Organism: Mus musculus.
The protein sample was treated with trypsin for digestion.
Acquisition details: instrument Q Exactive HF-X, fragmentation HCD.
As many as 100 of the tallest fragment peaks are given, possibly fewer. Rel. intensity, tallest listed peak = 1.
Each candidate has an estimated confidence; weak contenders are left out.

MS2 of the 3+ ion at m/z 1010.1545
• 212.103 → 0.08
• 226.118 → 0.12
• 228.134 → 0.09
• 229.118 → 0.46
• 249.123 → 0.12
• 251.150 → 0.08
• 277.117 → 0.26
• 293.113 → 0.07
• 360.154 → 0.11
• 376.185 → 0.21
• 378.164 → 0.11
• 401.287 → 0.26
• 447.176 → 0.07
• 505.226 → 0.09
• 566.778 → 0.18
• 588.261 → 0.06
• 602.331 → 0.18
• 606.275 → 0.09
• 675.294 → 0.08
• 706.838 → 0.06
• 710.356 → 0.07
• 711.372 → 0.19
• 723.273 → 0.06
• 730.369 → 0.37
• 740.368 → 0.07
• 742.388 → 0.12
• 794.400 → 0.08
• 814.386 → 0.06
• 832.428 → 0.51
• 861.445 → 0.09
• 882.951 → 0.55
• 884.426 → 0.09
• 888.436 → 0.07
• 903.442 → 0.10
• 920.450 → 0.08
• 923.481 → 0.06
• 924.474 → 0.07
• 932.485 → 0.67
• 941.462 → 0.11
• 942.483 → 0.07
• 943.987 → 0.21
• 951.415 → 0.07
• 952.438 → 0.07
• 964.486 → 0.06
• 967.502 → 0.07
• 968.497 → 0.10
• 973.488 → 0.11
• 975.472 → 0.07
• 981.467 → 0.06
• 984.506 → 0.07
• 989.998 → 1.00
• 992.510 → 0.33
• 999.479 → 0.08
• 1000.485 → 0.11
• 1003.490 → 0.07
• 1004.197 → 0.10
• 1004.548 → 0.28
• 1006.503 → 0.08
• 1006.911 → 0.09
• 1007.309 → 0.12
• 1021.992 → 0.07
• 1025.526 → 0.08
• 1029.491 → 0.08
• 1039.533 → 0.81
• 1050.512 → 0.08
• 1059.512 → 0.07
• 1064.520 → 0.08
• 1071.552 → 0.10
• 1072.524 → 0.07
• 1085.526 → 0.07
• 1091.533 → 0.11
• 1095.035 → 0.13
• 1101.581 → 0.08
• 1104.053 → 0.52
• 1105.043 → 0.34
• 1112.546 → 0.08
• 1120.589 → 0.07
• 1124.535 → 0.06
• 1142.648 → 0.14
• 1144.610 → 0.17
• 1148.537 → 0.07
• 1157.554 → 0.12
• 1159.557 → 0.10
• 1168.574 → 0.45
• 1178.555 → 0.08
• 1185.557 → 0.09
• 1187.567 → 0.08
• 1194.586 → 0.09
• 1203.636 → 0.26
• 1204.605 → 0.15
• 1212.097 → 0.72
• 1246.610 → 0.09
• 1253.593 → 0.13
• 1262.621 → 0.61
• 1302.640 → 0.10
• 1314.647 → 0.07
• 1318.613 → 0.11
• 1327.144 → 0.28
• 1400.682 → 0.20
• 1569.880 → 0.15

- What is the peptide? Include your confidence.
  VEFETSEEVDVTPTFDTMGLREDLLR, very strong, 99%

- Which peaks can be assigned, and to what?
  401.287 [y3], 1203.636 [y10], 602.331 [y10++], 832.428 [y14++], 882.951 [y15++], 932.485 [y16++], 989.998 [y17++], 1039.533 [y18++], 1104.053 [y19++], 1168.574 [y20++], 1212.097 [y21++], 1262.621 [y22++], 1327.144 [y23++], 1400.682 [y24++], 229.118 [b2], 376.185 [b3], 505.226 [b4], 606.275 [b5], 923.481 [y16-H2O++], 1095.035 [y19-H2O++], 1159.557 [y20-H2O++], 1253.593 [y22-H2O++], 1318.613 [y23-NH3++], 588.261 [b5-H2O], 675.294 [b6-H2O], 249.123 [internal TF], 277.117 [internal EF], 360.154 [internal FET-H2O], 378.164 [internal FET]

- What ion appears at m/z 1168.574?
  The ion at m/z 1168.574 is y20++, corresponding to the last 20 residues (EEVDVTPTFDTMGLREDLLR), charge 2+.

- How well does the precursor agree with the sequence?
  Theoretical m/z 1010.1534; mass error +1.1 ppm.

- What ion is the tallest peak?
  That's y17++ at m/z 989.998, in other words the last 17 residues (DVTPTFDTMGLREDLLR), charge 2+.

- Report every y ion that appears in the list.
  y3, y10, y14, y15, y16, y17, y18, y19, y20, y21, y22, y23 and y24.